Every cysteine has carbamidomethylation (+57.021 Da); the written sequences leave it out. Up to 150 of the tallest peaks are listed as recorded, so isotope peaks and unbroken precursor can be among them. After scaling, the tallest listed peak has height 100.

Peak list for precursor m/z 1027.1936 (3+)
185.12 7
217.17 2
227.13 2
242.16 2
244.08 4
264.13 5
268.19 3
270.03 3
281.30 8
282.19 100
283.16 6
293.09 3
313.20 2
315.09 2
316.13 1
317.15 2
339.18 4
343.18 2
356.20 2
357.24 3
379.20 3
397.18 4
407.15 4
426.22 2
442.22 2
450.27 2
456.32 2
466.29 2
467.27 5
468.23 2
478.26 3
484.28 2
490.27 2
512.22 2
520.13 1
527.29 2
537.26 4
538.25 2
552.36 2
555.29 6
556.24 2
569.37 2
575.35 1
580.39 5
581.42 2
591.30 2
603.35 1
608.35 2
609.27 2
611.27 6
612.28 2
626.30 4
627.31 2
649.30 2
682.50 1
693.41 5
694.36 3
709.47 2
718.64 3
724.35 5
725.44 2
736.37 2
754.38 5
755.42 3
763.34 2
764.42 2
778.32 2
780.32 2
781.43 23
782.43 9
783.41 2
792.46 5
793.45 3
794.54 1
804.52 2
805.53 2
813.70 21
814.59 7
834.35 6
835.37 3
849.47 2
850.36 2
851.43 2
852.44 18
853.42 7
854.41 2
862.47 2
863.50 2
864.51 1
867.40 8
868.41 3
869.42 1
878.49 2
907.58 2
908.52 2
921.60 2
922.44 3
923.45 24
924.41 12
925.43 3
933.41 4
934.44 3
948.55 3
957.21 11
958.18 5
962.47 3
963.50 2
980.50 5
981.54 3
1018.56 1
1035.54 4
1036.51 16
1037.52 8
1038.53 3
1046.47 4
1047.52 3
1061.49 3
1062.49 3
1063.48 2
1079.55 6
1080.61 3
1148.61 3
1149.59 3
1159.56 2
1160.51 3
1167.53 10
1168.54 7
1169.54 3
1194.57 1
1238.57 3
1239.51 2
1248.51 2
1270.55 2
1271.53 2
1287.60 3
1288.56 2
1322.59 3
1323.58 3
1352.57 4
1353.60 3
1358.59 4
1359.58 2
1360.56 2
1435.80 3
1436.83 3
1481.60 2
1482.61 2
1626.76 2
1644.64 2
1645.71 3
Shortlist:
* ASEPGLAQLLVDQIYENAMIAAGLVDDPR[Label:13C(6)15N(4)] (confidence 99%)
Monoisotopic mass: 3078.5571 Da | Precursor error: +0.6 ppm | Matched intensity: 56% | Bonds covered: 22 of 28 | Protein: Heat shock protein 75 kDa, mitochondrial (TRAP1, Q12931) | Species: Homo sapiens | Observed mass: 3078.559 Da
Annotated peaks:
282.19  y_2
923.45  y_9
781.43  y_7
852.44  y_8
1036.51  y_10
924.41  y_9+i
957.21  b_18^2
1167.53  y_11
782.43  y_7+i
867.40  b_9
1037.52  y_10+i
853.42  y_8+i
185.12  y_1
1168.54  y_11+i
1079.55  b_11
555.29  b_6
611.27  y_5
980.50  b_10
264.13  y_2-H2O
724.35  y_6
754.38  b_8
397.18  y_3
626.30  b_7
537.26  b_6-H2O
1352.57  y_13
1435.80  b_14
1238.57  y_12
868.41  b_9+i
1322.59  b_13
1323.58  b_13+i
981.54  b_10+i
1436.83  b_14+i
379.20  y_3-H2O
1080.61  b_11+i
962.47  b_10-H2O
1353.60  y_13+i
512.22  y_4
1481.60  y_14
556.24  b_6+i
612.28  y_5+i
1482.61  y_14+i
1239.51  y_12+i
725.44  y_6+i
627.31  b_7+i

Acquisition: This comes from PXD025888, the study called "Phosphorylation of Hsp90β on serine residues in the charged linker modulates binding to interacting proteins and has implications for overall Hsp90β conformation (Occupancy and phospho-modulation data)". In terms of species, the sample is from Homo sapiens. Spectrometer: Orbitrap Fusion. The fragment scans are low resolution (about ±0.5 m/z).